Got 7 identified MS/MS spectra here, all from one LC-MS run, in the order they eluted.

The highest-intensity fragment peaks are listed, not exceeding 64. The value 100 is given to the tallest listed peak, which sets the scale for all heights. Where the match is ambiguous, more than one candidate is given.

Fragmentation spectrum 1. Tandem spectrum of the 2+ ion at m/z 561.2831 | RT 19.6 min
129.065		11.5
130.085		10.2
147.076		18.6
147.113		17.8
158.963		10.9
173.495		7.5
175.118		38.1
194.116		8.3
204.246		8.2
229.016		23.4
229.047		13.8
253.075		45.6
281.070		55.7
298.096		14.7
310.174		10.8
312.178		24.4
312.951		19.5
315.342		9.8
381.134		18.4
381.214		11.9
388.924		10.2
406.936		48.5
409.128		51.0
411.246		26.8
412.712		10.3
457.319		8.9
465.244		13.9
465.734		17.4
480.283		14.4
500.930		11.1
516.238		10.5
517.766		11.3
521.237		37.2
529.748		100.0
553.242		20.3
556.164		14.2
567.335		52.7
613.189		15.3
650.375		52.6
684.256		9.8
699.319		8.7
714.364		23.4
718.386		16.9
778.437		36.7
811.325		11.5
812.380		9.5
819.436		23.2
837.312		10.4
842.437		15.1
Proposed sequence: SSQTTHGLYK (almost certain)
Chemical formula: C48H76N14O17 | Theoretical neutral mass: 1120.5513 Da | Precursor error: +0.3 ppm | Explained intensity: 15% | Residues the ladder does not order: S2-Q3, T5-H6, G7-L8
Fragment assignments:
ion	m/z
y7	819.436
a2	147.076
y1	147.113
y8-17^2	465.734
y6	718.386
y4	480.283
y8-18^2	465.244
y9^2	517.766
y2	310.174
y1-17	130.085
b8	812.380

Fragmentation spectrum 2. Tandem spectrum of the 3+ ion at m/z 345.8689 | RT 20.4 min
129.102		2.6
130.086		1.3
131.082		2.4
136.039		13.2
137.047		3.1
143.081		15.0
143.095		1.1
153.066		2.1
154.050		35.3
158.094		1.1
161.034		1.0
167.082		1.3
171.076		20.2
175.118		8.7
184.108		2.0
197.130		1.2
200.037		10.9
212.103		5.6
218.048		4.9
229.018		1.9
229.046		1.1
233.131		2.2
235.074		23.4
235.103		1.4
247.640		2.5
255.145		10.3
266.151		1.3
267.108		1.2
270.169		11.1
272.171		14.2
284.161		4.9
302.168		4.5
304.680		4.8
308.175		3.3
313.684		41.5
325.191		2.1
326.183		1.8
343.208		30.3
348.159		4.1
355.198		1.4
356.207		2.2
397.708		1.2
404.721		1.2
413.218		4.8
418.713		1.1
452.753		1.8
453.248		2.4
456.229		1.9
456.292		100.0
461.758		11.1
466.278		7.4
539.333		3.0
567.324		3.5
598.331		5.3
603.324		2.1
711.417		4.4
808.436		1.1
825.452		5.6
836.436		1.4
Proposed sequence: LPNLGKHEK (highly likely)
Chemical formula: C46H78N14O13 | Theoretical neutral mass: 1034.5873 Da | Precursor error: -2.3 ppm | Explained intensity: 11% | Residues the ladder does not order: G5-K6, H7-K9
Fragment assignments:
ion	m/z
y8^2	461.758
y7	825.452
y5	598.331
y3	413.218
y6	711.417
y8^3	308.175
y1-18	129.102
y8-17^2	453.248
y6^2	356.207
b3	325.191
y8-18^2	452.753
y1-17	130.086
y7-17^2	404.721
y7-17	808.436

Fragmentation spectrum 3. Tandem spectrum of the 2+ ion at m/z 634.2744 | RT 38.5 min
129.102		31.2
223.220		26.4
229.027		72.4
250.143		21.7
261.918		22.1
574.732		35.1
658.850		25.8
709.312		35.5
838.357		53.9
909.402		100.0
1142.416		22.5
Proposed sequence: GATEAEEEFER (highly likely)
Chemical formula: C52H78N14O23 | Theoretical neutral mass: 1266.5364 Da | Precursor error: -1.7 ppm | Explained intensity: 42% | Residues the ladder does not order: G1-E4, E7-R11
Fragment assignments:
ion	m/z
y7	909.402
y6	838.357
y5	709.312

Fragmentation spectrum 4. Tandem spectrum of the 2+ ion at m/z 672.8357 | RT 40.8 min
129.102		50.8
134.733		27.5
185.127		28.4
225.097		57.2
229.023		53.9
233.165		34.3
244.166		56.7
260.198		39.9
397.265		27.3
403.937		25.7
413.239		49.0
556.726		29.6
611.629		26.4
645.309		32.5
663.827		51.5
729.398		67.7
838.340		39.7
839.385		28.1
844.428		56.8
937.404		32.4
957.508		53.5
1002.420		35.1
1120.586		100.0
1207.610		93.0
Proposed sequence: HSYIDLQAGGGAR (highly likely)
Chemical formula: C57H89N19O19 | Theoretical neutral mass: 1343.6582 Da | Precursor error: -1.0 ppm | Explained intensity: 44% | Residues the ladder does not order: L6-R13
Fragment assignments:
ion	m/z
y11	1120.586
y12	1207.610
y8	729.398
b2	225.097
y9	844.428
y10	957.508
prec-18^2	663.827

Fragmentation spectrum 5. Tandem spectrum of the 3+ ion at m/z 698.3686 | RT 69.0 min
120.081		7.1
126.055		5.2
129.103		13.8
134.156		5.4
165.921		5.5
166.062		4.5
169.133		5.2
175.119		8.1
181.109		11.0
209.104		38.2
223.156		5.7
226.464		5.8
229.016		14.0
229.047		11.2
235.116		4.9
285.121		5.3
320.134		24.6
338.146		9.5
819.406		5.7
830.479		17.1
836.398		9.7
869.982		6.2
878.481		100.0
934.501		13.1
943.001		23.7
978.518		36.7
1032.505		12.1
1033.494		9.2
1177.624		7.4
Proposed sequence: HAEPPYRIPSDQVFPIAR (highly likely)
Chemical formula: C96H145N27O26 | Theoretical neutral mass: 2092.0854 Da | Precursor error: -0.7 ppm | Explained intensity: 62% | Residues the ladder does not order: P4-F14, P15-A17
Fragment assignments:
ion	m/z
y15^2	878.481
b2	209.104
y17^2	978.518
b3-18	320.134
y16^2	943.001
a2	181.109
b3	338.146
y1	175.119
imm F	120.081
b14^2	819.406

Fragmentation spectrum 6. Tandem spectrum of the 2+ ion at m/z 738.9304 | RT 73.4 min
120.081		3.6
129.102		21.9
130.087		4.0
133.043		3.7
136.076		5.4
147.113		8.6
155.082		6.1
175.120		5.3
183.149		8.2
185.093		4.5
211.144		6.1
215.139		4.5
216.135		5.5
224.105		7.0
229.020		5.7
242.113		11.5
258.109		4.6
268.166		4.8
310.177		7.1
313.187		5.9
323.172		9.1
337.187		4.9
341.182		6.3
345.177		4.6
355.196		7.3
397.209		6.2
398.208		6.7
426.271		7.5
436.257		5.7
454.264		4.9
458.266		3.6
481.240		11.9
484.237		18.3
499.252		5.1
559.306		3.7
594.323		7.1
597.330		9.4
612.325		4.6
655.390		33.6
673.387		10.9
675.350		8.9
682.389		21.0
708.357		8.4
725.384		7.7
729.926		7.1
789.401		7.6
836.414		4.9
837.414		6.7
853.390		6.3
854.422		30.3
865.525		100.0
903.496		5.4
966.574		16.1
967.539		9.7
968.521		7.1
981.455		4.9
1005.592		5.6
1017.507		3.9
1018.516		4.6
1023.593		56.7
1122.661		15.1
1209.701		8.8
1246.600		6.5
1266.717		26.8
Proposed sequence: LPGSVGTPLPGVQVR (almost certain)
Chemical formula: C66H113N19O19 | Theoretical neutral mass: 1475.8460 Da | Precursor error: +0.2 ppm | Explained intensity: 58% | Residues the ladder does not order: P8-L9, P10-V14
Fragment assignments:
ion	m/z
y8	865.525
y10	1023.593
y6	655.390
y13	1266.717
y14^2	682.389
y9	966.574
y11	1122.661
internal PGS	242.113
y14-18^2	673.387
y12	1209.701
a2	183.149
a5	426.271
b4	355.196
prec-18^2	729.926
b7-18	594.323
internal PGS-18	224.105
internal PGSV	341.182
b2	211.144
internal PG	155.082
b5-18	436.257
y10-18	1005.592
y1	175.120
internal PGSVGT	499.252
b5	454.264
b4-18	337.187
b3	268.166
Probably mixed in: SKELTTEIDNNIEQISSYK (3+, m/z 738.04): y1 147.113, b2 216.135, y2 310.177, b3 345.177, y3 397.209, y4 484.237, b5 559.306, y6 725.384, b7 789.401, y7 854.422, b9 1017.507

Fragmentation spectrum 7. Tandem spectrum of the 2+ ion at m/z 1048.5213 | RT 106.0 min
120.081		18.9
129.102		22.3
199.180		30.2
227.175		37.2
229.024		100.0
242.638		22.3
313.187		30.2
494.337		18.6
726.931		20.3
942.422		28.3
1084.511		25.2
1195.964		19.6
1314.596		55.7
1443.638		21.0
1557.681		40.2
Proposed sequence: LLAQLNETEAAFDEFWAK (highly likely)
Chemical formula: C97H142N22O30 | Theoretical neutral mass: 2095.0262 Da | Precursor error: +0.9 ppm | Explained intensity: 57% | Residues the ladder does not order: A3-L5, T8-E9, A10-K18
Fragment assignments:
ion	m/z
y11	1314.596
y13	1557.681
b2	227.175
a2	199.180
internal LAQ	313.187
y9	1084.511
y1-18	129.102
y12	1443.638
imm F	120.081

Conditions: Taxon: Homo sapiens. Sample conditions: material: frontal cortex; clinical group: Alzheimer's disease. The digestion used trypsin. MS2 spectra: HCD, acquired on Orbitrap Eclipse.